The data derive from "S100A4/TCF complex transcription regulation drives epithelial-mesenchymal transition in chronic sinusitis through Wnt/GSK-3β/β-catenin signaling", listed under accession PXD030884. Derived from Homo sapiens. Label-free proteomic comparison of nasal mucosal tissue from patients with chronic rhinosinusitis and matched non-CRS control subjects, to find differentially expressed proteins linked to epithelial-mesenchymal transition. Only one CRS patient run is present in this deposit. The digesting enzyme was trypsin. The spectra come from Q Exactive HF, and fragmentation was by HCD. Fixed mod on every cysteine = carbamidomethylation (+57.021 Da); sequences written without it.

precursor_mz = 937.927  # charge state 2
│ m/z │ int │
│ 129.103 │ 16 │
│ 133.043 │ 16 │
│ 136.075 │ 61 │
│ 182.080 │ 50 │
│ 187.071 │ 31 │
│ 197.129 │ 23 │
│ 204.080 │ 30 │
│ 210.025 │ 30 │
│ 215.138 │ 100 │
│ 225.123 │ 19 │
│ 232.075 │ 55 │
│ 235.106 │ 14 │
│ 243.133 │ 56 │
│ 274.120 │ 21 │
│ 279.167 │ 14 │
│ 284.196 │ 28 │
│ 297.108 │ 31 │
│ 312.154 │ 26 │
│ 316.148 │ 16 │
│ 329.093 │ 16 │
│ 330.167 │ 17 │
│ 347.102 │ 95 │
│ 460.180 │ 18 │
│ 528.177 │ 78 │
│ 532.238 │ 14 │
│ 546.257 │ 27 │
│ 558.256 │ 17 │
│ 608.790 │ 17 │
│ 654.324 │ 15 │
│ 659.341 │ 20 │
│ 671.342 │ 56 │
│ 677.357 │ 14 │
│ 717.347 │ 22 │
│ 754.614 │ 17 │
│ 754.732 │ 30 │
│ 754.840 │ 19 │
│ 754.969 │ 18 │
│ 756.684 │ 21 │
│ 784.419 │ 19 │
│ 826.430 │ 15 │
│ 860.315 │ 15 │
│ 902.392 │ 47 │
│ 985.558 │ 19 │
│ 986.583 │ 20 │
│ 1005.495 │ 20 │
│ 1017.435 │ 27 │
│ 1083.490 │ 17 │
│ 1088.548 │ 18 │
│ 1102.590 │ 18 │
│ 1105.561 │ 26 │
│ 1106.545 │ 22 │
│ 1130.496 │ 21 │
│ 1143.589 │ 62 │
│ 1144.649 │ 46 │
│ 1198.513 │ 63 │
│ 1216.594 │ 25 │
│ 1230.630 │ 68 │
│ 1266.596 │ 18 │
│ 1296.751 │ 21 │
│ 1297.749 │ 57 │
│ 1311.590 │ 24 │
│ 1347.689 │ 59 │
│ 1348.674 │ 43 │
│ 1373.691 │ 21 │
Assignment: ELSSFIDKGQELCADY
Probability: 99%
Other contenders: none
Mods: only the fixed ones | Theoretical neutral mass: 1873.8404 Da | Share of listed intensity explained: 43% | Protein: Vitamin D-binding protein (GC, P02774) | Protein positions: 395-410 | Taxon: Homo sapiens | Observed mass: 1873.839 Da | Stretches of unproven order: E1-L2, S4-F5, K8-Q10, E11-L12, C13-A14
Ion assignments:
mz,ion
133.043,imm C(cam)
136.075,imm Y
182.080,y1
215.138,a2
225.123,b2-H2O
243.133,b2
297.108,y2
312.154,b3-H2O
330.167,b3
347.102,internal-CAD
528.177,y4
546.257,b5-H2O
608.790,b11-H2O^2
659.341,b6-H2O
677.357,b6
1083.490,y9
1105.561,b10
1198.513,y10
1216.594,b11-H2O
1311.590,y11
1347.689,b12